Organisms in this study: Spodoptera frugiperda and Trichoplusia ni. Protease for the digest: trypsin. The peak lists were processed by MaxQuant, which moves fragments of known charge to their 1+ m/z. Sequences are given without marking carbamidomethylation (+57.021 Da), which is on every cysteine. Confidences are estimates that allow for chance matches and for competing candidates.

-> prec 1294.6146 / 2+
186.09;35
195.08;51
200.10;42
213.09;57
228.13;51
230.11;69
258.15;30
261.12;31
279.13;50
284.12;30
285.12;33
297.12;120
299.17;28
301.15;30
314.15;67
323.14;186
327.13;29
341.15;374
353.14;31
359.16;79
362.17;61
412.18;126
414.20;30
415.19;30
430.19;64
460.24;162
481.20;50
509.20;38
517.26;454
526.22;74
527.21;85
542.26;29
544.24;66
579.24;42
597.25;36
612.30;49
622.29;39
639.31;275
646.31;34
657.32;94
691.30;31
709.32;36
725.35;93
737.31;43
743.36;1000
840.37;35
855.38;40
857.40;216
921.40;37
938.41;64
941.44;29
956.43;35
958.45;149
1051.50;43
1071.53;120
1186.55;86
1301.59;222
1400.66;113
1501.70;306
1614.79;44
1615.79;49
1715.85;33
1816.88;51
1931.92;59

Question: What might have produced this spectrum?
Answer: ETQANLDTTITVDDLTNPEGPSEK - almost certain

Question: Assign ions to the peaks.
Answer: y7 = 743.36 | y5 = 517.26 | b3-H2O = 341.15 | y14 = 1501.70 | b6-H2O = 639.31 | y12 = 1301.59 | y8 = 857.40 | y4 = 460.24 | y9 = 958.45 | b4-H2O = 412.18 | y10 = 1071.53 | y13 = 1400.66 | b6 = 657.32 | y7-H2O = 725.35 | y11 = 1186.55 | b5-NH3 = 527.21 | b3 = 359.16 | b5-H2O = 526.22 | int TQ = 230.11 | int QAN = 314.15 | b5 = 544.24 | b4 = 430.19 | y18 = 1931.92 | b2-H2O = 213.09 | int NL = 228.13 | y17 = 1816.88 | y15 iso1 = 1615.79 | y15 = 1614.79 | int QA = 200.10 | b8-H2O = 855.38 | int PEGPSE = 597.25 | int AN = 186.09 | y8-NH3 = 840.37 | b9-H2O = 956.43 | y6 = 646.31 | y16 = 1715.85 | int TQAN = 415.19 | y2-H2O = 258.15 | int TQA = 301.15 | int ANLD = 414.20 | int PEG = 284.12 | int ANL = 299.17

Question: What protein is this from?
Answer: Geminin (LOC118269270, A0A2H1W4I7, Spodoptera frugiperda), residues 61 to 84.